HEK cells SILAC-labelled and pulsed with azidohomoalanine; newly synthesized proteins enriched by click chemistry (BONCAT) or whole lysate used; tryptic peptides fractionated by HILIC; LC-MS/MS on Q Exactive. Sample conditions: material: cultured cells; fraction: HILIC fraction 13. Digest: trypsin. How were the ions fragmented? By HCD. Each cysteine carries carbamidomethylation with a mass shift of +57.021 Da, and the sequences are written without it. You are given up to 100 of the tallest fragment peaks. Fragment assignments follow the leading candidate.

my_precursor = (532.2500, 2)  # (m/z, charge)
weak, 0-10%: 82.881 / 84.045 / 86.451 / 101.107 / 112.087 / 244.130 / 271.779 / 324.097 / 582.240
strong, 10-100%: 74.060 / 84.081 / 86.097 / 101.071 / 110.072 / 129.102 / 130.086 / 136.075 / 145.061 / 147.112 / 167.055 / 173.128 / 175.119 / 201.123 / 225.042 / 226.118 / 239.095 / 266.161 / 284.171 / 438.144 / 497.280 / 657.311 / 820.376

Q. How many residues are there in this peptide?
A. Length: 8 residues.

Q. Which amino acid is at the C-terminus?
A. K, that is, lysine.

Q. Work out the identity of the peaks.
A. 147.11 y1 +K | 284.17 y2 +H | 497.28 y4 +NV | 657.31 y5 +C | 820.38 y6 +Y | 145.06 b1 +(carb)-T | 244.13 b2 +V | 129.10 y1-H2O | 130.09 y1-NH3 | 266.16 y2-H2O | 226.12 b2-H2O | 438.14 int YCN | 74.06 Imm-T | 84.08 Imm-K-NH3 | 101.11 Imm-K | 110.07 Imm-H | 136.08 Imm-Y

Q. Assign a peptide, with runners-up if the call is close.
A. (carb)-TVYCNVHK, probability 90%

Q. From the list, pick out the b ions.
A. b1 and b2.